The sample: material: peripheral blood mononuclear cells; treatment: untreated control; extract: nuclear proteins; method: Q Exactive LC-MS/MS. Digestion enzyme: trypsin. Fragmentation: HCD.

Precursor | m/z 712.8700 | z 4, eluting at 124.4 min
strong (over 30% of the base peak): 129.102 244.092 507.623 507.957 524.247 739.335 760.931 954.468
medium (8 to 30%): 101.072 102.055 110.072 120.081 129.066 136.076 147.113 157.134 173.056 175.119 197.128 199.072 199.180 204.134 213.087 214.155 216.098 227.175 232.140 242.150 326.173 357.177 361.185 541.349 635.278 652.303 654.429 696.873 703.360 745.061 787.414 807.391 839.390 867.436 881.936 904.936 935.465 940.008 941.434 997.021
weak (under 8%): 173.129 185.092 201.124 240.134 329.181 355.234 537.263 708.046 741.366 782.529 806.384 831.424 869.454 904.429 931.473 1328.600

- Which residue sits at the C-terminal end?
  Arginine, written R.

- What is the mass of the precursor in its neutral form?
  The m/z less the proton mass (1.00728), all multiplied by 4, is 2847.451 Da.

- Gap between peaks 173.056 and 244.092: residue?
  Subtraction gives 71.036, which matches the residue mass of alanine (A) (71.037).

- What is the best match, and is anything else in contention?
  N[Deamidated]GALDQQKDELDVRITALKSQYEGR - secure

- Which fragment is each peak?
  101.072 is Imm-Q | 102.055 is Imm-E | 136.076 is Imm-Y | 173.056 is b2 | 175.119 is y1 | 216.098 is a3 | 232.140 is y2 | 242.150 is int(GAL) | 244.092 is b3 | 329.181 is a4 | 357.177 is b4 | 361.185 is y3 | 507.623 is y13(3+) | 507.957 is y13(3+) 13C | 524.247 is y4 | 635.278 is y5-NH3 | 652.303 is y5 | 739.335 is y6 | 760.931 is y13(2+) | 831.424 is y21(3+) | 839.390 is b8-NH3 | 867.436 is y7 | 997.021 is y17(2+) | 1328.600 is b12

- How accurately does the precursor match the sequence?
  Calc. m/z 712.8663, error +5.1 ppm.

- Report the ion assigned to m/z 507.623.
  Peak m/z 507.623 -> y13(3+): the last 13 residues (VRITALKSQYEGR), charge 3+.